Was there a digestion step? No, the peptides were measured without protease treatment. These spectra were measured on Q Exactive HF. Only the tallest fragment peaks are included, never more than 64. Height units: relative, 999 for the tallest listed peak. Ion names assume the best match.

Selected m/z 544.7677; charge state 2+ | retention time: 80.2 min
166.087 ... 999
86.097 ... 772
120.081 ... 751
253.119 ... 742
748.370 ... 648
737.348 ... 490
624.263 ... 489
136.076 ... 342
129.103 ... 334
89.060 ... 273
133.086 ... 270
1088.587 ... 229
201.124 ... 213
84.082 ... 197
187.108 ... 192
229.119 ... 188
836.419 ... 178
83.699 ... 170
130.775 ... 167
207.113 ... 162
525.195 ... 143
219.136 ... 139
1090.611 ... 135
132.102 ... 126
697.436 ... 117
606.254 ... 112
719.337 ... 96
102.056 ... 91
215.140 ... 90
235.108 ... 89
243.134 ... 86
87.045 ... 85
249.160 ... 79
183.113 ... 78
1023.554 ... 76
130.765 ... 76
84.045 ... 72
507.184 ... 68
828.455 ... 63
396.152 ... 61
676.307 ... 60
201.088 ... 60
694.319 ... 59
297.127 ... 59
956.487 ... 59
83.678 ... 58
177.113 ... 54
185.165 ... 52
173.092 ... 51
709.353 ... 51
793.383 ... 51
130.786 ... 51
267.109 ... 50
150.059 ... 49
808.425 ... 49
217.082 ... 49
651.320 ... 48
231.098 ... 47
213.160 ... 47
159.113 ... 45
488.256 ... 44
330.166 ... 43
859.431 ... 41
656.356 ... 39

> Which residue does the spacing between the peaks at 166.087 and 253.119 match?
A residue mass of 87.032, that of serine (S), matches the observed gap of 87.032.

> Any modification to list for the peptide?
No.

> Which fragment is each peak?
166.09: y1
253.12: y2
396.15: b3
525.20: b4
624.26: b5
737.35: b6
836.42: b7
235.11: y2-H2O
507.18: b4-H2O
606.25: b5-H2O
719.34: b6-H2O
102.06: a1
231.10: a2
709.35: a6
808.43: a7
159.11: int(VS-CO)
185.17: int(VI-CO)
187.11: int(VS)
201.12: int(EV-CO)
213.16: int(VI)
229.12: int(EV)
267.11: int(EH)
84.05: E-H2O immonium
86.10: L/I immonium
120.08: F immonium

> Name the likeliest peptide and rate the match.
1. EEHEVIVSF	0.99

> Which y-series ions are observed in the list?
y1 and y2.

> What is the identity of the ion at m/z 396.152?
The m/z 396.152 peak is b3, meaning the first 3 residues (EEH), charge 1+.